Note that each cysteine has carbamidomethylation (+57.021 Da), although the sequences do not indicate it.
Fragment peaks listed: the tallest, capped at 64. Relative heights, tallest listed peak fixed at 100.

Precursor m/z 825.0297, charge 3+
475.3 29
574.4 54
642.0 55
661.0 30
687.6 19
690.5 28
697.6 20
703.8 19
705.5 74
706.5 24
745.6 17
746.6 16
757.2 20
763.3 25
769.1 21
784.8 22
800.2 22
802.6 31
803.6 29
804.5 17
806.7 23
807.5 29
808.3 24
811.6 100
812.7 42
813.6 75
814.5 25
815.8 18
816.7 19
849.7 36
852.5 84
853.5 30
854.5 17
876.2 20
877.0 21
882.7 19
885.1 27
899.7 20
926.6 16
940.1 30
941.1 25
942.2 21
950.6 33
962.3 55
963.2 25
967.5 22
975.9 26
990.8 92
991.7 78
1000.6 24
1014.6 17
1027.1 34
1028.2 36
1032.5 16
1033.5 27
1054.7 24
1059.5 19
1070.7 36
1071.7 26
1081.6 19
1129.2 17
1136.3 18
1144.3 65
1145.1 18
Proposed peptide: GEFNFDHPDAFDNDFMVNTLK - 0.99
PTMs: none
Monoisotopic mass: 2472.0692 Da
Share of listed intensity explained: 33%
Bonds covered: 11 of 20
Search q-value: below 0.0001
Fragment annotation: 475.3: y4, 574.4: y5, 705.5: y6, 706.5: y6 13C, 811.6: b14++, 852.5: y7, 853.5: y7 13C, 882.7: y15++, 885.1: b15++, 940.1: y16++, 950.6: b16++, 967.5: y8, 1059.5: b9, 1070.7: y18++, 1081.6: y9, 1144.3: y19++

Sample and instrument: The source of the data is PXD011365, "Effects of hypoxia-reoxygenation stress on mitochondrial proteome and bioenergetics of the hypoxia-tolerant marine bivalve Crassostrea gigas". Source species: Magallana gigas. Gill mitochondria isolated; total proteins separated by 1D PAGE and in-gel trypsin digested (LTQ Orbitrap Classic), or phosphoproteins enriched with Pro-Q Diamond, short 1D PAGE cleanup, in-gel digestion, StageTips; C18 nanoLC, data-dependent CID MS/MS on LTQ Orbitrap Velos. Sample details: material: gill mitochondria; extract: phosphoprotein-enriched mitochondrial proteins. Proteolytic enzyme: trypsin. Fragment m/z values are accurate only to about 0.5.